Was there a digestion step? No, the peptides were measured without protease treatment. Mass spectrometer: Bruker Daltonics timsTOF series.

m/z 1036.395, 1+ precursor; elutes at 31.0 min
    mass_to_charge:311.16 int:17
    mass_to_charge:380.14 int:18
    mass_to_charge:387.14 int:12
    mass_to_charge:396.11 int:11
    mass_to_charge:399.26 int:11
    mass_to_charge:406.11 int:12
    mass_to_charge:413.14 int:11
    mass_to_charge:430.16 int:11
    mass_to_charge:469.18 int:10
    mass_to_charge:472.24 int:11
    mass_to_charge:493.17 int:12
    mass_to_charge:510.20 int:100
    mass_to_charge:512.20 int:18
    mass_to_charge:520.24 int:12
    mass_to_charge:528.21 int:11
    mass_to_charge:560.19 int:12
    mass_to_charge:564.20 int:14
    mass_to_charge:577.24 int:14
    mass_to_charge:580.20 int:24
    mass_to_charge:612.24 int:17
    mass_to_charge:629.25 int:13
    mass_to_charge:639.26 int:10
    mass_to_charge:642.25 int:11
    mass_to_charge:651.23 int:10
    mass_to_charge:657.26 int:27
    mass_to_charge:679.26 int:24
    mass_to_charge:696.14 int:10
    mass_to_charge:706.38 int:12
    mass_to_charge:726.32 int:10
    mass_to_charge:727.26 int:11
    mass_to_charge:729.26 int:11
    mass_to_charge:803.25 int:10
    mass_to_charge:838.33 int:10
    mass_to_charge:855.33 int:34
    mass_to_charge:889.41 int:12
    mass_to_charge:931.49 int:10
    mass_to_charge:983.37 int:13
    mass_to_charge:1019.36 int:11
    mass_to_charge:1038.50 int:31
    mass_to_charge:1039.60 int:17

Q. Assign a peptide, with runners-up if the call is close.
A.
- YTDFPCQY (almost certain)

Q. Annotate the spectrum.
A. 510.20 y4, 855.33 b7, 657.26 y5, 380.14 b3, 493.17 y4-NH3, 413.14 y3, 727.26 b6, 1019.36 p-NH3, 838.33 b7-NH3

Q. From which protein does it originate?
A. Protein phosphatase 1 regulatory subunit 3B (PPP1R3B, Q86XI6), residues 172 to 179.

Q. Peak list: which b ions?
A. b3, b6 and b7.

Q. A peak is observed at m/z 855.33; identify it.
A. Ion: b7. m/z: 855.33. Corresponds to the first 7 residues (YTDFPCQ), charge 1+.